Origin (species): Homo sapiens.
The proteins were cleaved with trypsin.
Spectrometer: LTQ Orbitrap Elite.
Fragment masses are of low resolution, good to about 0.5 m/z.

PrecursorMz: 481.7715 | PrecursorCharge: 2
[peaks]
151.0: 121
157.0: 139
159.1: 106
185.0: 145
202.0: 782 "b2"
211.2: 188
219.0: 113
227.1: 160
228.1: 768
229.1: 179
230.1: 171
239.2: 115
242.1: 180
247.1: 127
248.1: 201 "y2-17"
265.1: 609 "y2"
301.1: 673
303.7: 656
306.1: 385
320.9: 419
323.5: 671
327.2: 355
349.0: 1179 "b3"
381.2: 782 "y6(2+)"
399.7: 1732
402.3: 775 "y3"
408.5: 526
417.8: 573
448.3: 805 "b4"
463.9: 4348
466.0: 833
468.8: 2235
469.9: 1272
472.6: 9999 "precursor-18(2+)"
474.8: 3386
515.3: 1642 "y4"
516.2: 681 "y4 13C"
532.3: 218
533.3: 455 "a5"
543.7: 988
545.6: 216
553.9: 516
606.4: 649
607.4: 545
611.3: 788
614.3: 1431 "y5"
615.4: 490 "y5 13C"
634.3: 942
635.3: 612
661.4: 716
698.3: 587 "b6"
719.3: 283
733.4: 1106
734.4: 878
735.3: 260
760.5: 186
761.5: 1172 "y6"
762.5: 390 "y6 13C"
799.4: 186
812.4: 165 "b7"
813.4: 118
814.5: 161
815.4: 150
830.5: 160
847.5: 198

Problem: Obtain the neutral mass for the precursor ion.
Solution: (m/z − 1.00728) × 2 = 961.528 Da.

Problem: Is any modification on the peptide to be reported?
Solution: Yes, list a SILAC label on K8.

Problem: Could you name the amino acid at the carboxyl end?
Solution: Lysine [K].

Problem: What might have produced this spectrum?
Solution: SNFVLHNK[+4.0251] (almost certain)